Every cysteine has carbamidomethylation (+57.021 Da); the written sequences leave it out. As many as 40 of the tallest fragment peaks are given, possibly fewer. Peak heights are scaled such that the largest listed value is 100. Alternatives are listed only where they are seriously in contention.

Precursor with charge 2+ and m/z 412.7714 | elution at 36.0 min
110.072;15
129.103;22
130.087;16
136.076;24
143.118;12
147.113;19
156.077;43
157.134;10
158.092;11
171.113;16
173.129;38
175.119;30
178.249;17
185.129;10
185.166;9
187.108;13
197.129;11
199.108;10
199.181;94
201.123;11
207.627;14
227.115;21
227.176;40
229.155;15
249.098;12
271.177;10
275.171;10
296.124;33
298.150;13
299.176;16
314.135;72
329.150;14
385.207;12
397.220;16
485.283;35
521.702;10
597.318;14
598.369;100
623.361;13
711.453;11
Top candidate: LLLAPAAR
Confidence: confident, 99%
Formula: C38H69N11O9
Monoisotopic mass: 823.5280 Da
Matched intensity: 39%
Cleavages seen: 5 of 7
Observed mass: 823.528 Da
Residues the ladder does not order: P5-A7
Fragment matches:
175.119	y1
207.627	y4++
485.283	y5
598.369	y6
711.453	y7
227.176	b2
158.092	y1-NH3
397.220	y4-NH3
199.181	a2

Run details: Organism(s): Moorella thermoacetica ATCC 39073. The sample: strain: ATCC 39073. Protease for the digest: trypsin. Instrument and fragmentation method: Orbitrap Fusion Lumos, HCD.